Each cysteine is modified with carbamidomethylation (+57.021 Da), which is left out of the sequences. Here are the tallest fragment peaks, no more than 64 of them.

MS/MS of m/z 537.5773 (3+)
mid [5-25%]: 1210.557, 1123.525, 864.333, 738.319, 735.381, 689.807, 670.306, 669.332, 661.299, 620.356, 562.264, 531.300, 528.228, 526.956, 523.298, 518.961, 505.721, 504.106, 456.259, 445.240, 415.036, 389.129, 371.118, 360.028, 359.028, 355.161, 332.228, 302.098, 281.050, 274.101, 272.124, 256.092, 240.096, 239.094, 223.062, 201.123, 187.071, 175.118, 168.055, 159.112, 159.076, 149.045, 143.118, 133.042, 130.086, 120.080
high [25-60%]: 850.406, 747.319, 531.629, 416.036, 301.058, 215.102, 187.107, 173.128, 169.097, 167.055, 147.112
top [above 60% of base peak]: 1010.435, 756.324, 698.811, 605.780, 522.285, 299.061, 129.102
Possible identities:
* VDGESLCDDCKGKK (99%)
Mods: only the fixed ones; Molecular formula: C63H107N19O26S2; Error: +1.5 ppm; Source protein: SUN domain-containing protein 1 (Sun1, Q9D666); Position in protein: 301-314; Measured neutral mass: 1609.710 Da; Order taken from the database: C10-K11, G12-K13
Matched peaks:
698.811 y12^2
756.324 y13^2
129.102 y1-H2O
1010.435 y8
605.780 y10^2
187.107 a2
215.102 b2
147.112 y1
747.319 y13-H2O^2
850.406 y7
173.128 internal SL-CO
505.721 y8^2
562.264 y9^2
620.356 y5
332.228 y3
130.086 y1-NH3
1210.557 y10
274.101 internal GES
187.071 internal GE
735.381 y6
689.807 y12-H2O^2
389.129 internal DGES
302.098 internal DGE
256.092 internal GES-H2O
159.076 internal GE-CO
201.123 internal SL
670.306 y11^2
1123.525 y9
272.124 b3
133.042 imm. C(cam)
661.299 y11-H2O^2

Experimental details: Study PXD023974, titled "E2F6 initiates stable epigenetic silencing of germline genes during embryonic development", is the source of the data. The sample was prepared from Mus musculus. Anti-HA microbead immunoprecipitation from 1 mg nuclear extract, SDS elution, methanol/ammonium acetate precipitation, trypsin digestion; nanoLC-MS/MS on EASY-nLC 1000 with Q Exactive Plus, 160 min gradient; Mascot/Proline identification, spectral count quantification. Recorded for this sample: strain: E14TG2a embryonic stem cells; material: nuclear extract; genotype: control (no tagged E2F6); treatment: anti-HA immunoprecipitation. Instrument: Q Exactive Plus.